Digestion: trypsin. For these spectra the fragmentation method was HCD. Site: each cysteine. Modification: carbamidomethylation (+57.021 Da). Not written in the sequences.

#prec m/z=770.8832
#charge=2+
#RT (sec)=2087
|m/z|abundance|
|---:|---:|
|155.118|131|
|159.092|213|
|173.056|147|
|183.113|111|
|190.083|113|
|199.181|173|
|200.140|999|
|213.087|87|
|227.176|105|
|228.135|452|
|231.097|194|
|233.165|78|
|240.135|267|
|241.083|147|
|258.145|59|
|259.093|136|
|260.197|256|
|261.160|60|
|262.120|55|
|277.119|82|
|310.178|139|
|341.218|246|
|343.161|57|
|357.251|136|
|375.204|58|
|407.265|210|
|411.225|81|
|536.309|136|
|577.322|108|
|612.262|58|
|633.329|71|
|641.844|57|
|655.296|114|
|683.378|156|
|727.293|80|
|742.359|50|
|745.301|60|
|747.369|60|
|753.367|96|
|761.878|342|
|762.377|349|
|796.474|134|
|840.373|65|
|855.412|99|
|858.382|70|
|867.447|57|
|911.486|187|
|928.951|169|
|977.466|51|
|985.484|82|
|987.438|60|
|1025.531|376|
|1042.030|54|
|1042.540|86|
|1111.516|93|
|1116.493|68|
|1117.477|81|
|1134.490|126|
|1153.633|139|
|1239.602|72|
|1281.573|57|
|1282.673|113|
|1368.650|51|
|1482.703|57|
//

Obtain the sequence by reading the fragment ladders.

The precursor m/z of 770.8832 at charge 2+ translates to a neutral mass of 1539.752 Da.

y series read C-terminus first; origin at water plus a proton (19.018):
y2 260.197: +241.179 = a gap that fits K + L/I (order open)
y3 407.265: +147.068 = F
y4 536.309: +129.044 = E
y5 683.378: +147.069 = F
y6 796.474: +113.096 = L/I
y7 911.486: +115.012 = D
y8 1025.531: +114.045 = N
y9 1153.633: +128.102 = K
y10 1282.673: +129.040 = E
Last y ion to MH+: 258.09 = maybe E + E

Reading from the N-terminal end, the b series starts at a proton (1.007):
b2 259.093: +258.086 = maybe E + E
b 745.301: +486.208 = a gap, not read here
b 858.382: +113.081 = L/I
b 1134.490: +276.108 = a gap that fits E + F (order open)
b 1281.573: +147.083 = F
Final b -> MH+ less water: 241.18 = a gap that fits K + L/I (order open)

Combined: (258.086 Da)EKNDLFEF(241.179 Da). These steps give only the mass of each gap. I and L are not distinguished.

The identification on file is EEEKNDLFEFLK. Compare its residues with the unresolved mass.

EE weighs 258.085, for the gap of 258.086.
LK weighs 241.179, for the gap of 241.179.
Peptide mass: 1539.746 Da (calculated).

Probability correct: 99%
Marked peaks:
* 231.097 = a2+
* 233.165 = internal LF-CO
* 240.135 = internal EK-H2O
* 241.083 = b2-H2O+
* 258.145 = internal EK
* 259.093 = b2+
* 260.197 = y2+
* 261.160 = internal LF
* 277.119 = internal FE
* 343.161 = internal NDL
* 407.265 = y3+
* 536.309 = y4+
* 577.322 = y9++
* 612.262 = b5-H2O+
* 633.329 = y10-NH3++
* 641.844 = y10++
* 683.378 = y5+
* 727.293 = b6-H2O+
* 745.301 = b6+
* 761.878 = parent-H2O++
* 762.377 = parent-NH3++
* 796.474 = y6+
* 840.373 = b7-H2O+
* 858.382 = b7+
* 911.486 = y7+
* 987.438 = b8-H2O+
* 1025.531 = y8+
* 1116.493 = b9-H2O+
* 1117.477 = b9-NH3+
* 1134.490 = b9+
* 1153.633 = y9+
* 1281.573 = b10+
* 1282.673 = y10+
Probable co-eluting peptide: NIIIFGGINEKDEIVDETYK/3 at m/z 770.74, with b2+ 228.135, y2+ 310.178, b3+ 341.218, y3+ 411.225, y5+ 655.296, y7+ 867.447, y9+ 1111.516, y11+ 1368.650, y12+ 1482.703